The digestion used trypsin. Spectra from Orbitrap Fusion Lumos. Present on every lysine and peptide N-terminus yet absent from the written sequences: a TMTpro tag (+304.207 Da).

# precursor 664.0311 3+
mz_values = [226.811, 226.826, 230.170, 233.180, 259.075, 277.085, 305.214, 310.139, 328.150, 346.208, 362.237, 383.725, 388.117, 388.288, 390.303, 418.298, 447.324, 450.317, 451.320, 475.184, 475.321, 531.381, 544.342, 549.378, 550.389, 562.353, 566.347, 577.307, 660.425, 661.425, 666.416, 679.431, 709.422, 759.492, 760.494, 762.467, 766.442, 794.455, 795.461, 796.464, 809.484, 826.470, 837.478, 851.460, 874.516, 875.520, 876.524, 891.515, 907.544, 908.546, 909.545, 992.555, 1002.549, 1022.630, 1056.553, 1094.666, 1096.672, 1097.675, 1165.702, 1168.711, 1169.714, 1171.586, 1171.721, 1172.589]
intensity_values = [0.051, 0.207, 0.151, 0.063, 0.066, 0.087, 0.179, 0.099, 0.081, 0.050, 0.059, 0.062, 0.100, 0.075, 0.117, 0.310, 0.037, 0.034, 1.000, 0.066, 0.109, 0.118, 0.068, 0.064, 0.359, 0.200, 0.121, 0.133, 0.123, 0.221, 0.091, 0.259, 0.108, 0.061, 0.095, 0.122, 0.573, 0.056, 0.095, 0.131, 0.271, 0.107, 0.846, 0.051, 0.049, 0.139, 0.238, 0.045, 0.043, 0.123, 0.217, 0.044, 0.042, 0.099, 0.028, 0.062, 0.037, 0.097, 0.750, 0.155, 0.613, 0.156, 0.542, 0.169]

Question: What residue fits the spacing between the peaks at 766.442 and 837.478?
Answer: The two peaks differ by 71.036; this matches alanine (A), residue mass 71.037.

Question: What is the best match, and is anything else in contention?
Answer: GLSFGAPTEM(ox)EVK - 99%

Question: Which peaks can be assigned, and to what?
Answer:
305.214  tag ion
310.139  internal PTE-H2O
328.150  internal PTE
362.237  b(1)
447.324  a(2)
451.320  y(1)
475.184  internal PTEM(ox)
475.321  b(2)
544.342  b(3)-H2O
550.389  y(2)
562.353  b(3)
577.307  y(7)^2
661.425  y(3)-H2O
679.431  y(3)
709.422  b(4)
762.467  y(4)-CH4SO
766.442  b(5)
809.484  a(6)
826.470  y(4)
837.478  b(6)
891.515  y(5)-CH4SO
992.555  y(6)-CH4SO
1056.553  y(6)

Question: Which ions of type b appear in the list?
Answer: b1, b2, b3, b4, b5 and b6.

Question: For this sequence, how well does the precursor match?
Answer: We calculate m/z 664.0319, so the error is -1.2 ppm.

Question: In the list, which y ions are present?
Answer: y1, y2, y3, y4, y6 and y7.